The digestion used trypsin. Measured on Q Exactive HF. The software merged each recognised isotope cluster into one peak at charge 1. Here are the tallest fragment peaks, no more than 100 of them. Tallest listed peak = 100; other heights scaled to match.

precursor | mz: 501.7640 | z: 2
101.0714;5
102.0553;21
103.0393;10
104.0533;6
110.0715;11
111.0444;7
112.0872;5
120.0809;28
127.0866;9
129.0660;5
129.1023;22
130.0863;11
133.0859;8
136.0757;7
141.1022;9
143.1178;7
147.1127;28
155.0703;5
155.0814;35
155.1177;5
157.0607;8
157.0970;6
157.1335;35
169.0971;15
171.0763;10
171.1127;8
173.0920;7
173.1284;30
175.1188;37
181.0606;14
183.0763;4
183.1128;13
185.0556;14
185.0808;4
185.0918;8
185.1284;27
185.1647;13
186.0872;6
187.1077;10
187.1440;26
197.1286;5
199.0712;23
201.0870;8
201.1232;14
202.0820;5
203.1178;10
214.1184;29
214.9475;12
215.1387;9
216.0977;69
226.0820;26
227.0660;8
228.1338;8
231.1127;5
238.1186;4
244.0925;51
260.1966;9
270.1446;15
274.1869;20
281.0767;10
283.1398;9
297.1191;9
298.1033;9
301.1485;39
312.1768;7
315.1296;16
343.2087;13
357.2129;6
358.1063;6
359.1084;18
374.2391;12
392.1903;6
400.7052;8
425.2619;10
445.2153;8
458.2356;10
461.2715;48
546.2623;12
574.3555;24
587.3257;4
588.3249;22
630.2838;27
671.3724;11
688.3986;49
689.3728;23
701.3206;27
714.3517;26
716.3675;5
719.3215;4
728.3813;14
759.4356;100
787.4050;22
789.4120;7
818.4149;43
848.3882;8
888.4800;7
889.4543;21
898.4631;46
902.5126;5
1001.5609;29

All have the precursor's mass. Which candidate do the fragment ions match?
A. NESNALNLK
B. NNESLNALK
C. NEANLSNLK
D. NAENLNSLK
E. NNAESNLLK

Answer: C (NEANLSNLK). In terms of matched b and y ions, the counts are 6 for A, 3 for B, 10 for C, 8 for D and 4 for E.

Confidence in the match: almost certain
Fragment matches: {"147.1127": "y1+", "260.1966": "y2+", "374.2391": "y3+", "461.2715": "y4+", "574.3555": "y5+", "688.3986": "y6+", "759.4356": "y7+", "888.4800": "y8+", "244.0925": "b2+", "315.1296": "b3+", "129.1023": "y1-H2O+", "130.0863": "y1-NH3+", "357.2129": "y3-NH3+", "671.3724": "y6-NH3+", "226.0820": "b2-H2O+", "227.0660": "b2-NH3+", "297.1191": "b3-H2O+", "298.1033": "b3-NH3+", "216.0977": "a2+", "102.0553": "imm E"}